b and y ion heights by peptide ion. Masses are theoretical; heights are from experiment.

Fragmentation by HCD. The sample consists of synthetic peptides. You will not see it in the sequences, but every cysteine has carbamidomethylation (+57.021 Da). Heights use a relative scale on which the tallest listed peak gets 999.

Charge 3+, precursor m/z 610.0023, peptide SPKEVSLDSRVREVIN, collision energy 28
<peaks>
133.061=325 "y1"
157.097=85 "b3²⁺"
185.092=61 "b2"
246.145=66 "y2"
313.187=43 "b3"
442.230=76 "b4"
486.783=999 "y8²⁺"
544.296=28 "y9²⁺"
550.291=28 "b10²⁺"
644.354=79 "y11²⁺"
693.889=176 "y12²⁺"
758.410=340 "y13²⁺"
822.457=283 "y14²⁺"
856.441=230 "b8"
</peaks>

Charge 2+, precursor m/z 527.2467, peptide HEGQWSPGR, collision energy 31
<peaks>
175.119=201 "y1"
267.109=773 "b2"
329.193=154 "y3"
416.225=215 "y4"
452.189=53 "b4"
602.305=242 "y5"
725.300=58 "b6"
730.363=67 "y6"
787.385=999 "y7"
916.427=793 "y8"
</peaks>

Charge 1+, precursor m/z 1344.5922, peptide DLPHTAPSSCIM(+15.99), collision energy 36
<peaks>
229.118=75 "b2"
279.137=130 "y2"
326.171=97 "b3"
439.168=106 "y3"
463.230=527 "b4"
526.200=103 "y4"
564.278=753 "b5"
613.232=31 "y5"
635.315=830 "b6"
710.285=999 "y6"
732.367=36 "b7"
781.322=353 "y7"
819.400=71 "b8"
882.370=57 "y8"
906.432=60 "b9"
1019.428=79 "y9"
1066.462=123 "b10"
1116.481=301 "y10"
1179.546=128 "b11"
1229.565=40 "y11"
</peaks>

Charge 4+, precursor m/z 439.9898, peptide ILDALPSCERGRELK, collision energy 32
<peaks>
147.113=5 "y1"
227.175=46 "b2"
260.197=4 "y2"
342.202=34 "b3"
379.735=13 "y6²⁺"
389.239=4 "y3"
411.212=109 "y10³⁺"
413.239=22 "b4"
444.257=4 "y7²⁺"
524.272=12 "y8²⁺"
567.788=105 "y9²⁺"
602.362=6 "y5"
616.314=999 "y10²⁺"
672.856=120 "y11²⁺"
708.375=136 "y12²⁺"
765.888=111 "y13²⁺"
</peaks>

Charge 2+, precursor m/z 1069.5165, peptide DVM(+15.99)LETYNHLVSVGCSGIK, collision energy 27
<peaks>
147.113=87 "y1"
317.218=88 "y3"
362.138=400 "b3"
404.250=74 "y4"
475.222=175 "b4"
604.265=93 "b5"
621.302=603 "y6"
720.371=143 "y7"
767.888=219 "y14²⁺"
807.403=999 "y8"
832.409=75 "y15²⁺"
888.951=280 "y16²⁺"
906.471=440 "y9"
962.469=417 "y17²⁺"
1012.003=84 "y18²⁺"
1019.555=382 "y10"
1119.478=186 "b9"
1156.614=301 "y11"
1232.562=263 "b10"
1270.657=436 "y12"
1331.630=516 "b11"
1433.721=269 "y13"
1517.730=188 "b13"
1534.768=302 "y14"
1663.811=163 "y15"
</peaks>

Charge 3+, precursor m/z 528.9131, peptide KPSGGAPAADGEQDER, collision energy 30
<peaks>
175.119=127 "y1"
274.127=112 "y4²⁺"
298.164=533 "b7²⁺"
304.162=332 "y2"
333.682=197 "b8²⁺"
367.159=93 "y6²⁺"
369.201=160 "b9²⁺"
419.188=241 "y3"
426.714=97 "b10²⁺"
498.267=989 "b6"
547.247=777 "y4"
666.357=999 "b8"
676.290=294 "y5"
733.311=699 "y6"
737.394=380 "b9"
848.338=577 "y7"
919.375=223 "y8"
</peaks>

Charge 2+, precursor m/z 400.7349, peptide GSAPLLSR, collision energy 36
<peaks>
145.061=96 "b2"
175.119=266 "y1"
262.151=177 "y2"
293.190=306 "y5²⁺"
375.235=768 "y3"
488.319=948 "y4"
585.372=999 "y5"
656.409=114 "y6"
</peaks>

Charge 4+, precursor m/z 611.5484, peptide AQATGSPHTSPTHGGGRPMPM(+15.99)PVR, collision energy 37
<peaks>
175.119=288 "y1"
186.124=52 "y3²⁺"
200.103=999 "b2"
271.140=177 "b3"
436.553=92 "y12³⁺"
585.797=283 "y11²⁺"
610.967=200 "y17³⁺"
643.317=384 "y18³⁺"
654.327=57 "y12²⁺"
691.335=131 "y20³⁺"
691.651=93 "b21³⁺"
704.850=65 "y13²⁺"
725.018=115 "y21³⁺"
748.697=176 "y22³⁺"
753.377=410 "y14²⁺"
796.893=363 "y15²⁺"
843.422=60 "y7"
847.417=449 "y16²⁺"
915.946=167 "y17²⁺"
964.473=114 "y18²⁺"
</peaks>

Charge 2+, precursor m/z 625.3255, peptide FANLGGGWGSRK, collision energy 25
<peaks>
147.113=31 "y1"
219.113=177 "b2"
303.214=11 "y2"
333.156=549 "b3"
390.246=19 "y3"
402.709=31 "y8²⁺"
446.240=150 "b4"
447.267=106 "y4"
459.251=81 "y9²⁺"
503.261=50 "b5"
516.273=670 "y10²⁺"
551.791=247 "y11²⁺"
560.283=28 "b6"
617.304=197 "b7"
633.347=57 "y5"
690.368=101 "y6"
747.390=265 "y7"
803.383=11 "b8"
804.411=999 "y8"
917.495=195 "y9"
1031.538=139 "y10"
1102.575=25 "y11"
1103.538=28 "b11"
</peaks>

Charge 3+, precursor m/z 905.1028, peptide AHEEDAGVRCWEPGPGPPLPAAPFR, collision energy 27
<peaks>
175.119=89 "y1"
209.103=869 "b2"
329.687=31 "y6²⁺"
338.146=290 "b3"
419.240=118 "y3"
467.188=81 "b4"
483.282=580 "y9²⁺"
490.277=26 "y4"
560.319=335 "y11²⁺"
561.314=86 "y5"
563.241=28 "b10²⁺"
582.215=135 "b5"
588.830=66 "y12²⁺"
637.356=999 "y13²⁺"
653.253=66 "b6"
656.280=58 "b11²⁺"
658.367=422 "y6"
710.274=30 "b7"
720.802=492 "b12²⁺"
769.328=78 "b13²⁺"
771.451=45 "y7"
797.839=193 "b14²⁺"
809.342=42 "b8"
868.504=322 "y8"
874.876=233 "b16²⁺"
923.402=54 "b17²⁺"
952.983=123 "y17²⁺"
965.444=31 "b9"
965.557=398 "y9"
1022.578=130 "y10"
1028.471=53 "b19²⁺"
1031.028=185 "y19²⁺"
1066.547=266 "y20²⁺"
1119.631=190 "y11"
1124.060=226 "y21²⁺"
1148.034=34 "b22²⁺"
1176.652=134 "y12"
1188.581=353 "y22²⁺"
1253.103=873 "y23²⁺"
1273.705=433 "y13"
1311.553=64 "b11"
1402.748=34 "y14"
1440.596=586 "b12"
1594.670=131 "b14"
1748.745=31 "b16"
</peaks>